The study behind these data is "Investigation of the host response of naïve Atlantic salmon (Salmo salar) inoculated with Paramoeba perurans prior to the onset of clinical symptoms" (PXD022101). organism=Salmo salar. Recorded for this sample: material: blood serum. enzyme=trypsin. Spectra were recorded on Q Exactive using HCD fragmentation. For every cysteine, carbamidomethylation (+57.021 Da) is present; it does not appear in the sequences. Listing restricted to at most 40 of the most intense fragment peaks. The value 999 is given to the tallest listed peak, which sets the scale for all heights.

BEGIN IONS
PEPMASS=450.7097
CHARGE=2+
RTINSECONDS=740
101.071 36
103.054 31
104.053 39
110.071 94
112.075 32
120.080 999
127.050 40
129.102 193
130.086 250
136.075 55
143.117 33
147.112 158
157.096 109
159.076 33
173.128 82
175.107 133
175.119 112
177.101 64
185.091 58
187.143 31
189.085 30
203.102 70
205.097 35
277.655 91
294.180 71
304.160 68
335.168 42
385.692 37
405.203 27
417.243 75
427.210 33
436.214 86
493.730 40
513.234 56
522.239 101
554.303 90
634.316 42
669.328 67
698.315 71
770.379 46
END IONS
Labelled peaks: Q immonium (101.071) | M immonium (104.053) | F immonium (120.080) | y1-H2O (129.102) | y1-NH3 (130.086) | y1 (147.112) | a2 (175.107) | b2-H2O (185.091) | b2 (203.102) | y2 (294.180) | y5-CH4SO (634.316) | y5 (698.315)
ID: TTM[+15.9949]QEFK (firm, 98%)
Precursor error: -1.1 ppm; Share of listed intensity explained: 56%; Bond coverage: 3 of 6; From protein: Angiotensinogen (ANGT, B5X4A7); Protein's organism: Salmo salar; Observed mass: 899.405 Da; Order not shown by the fragments: M3-E5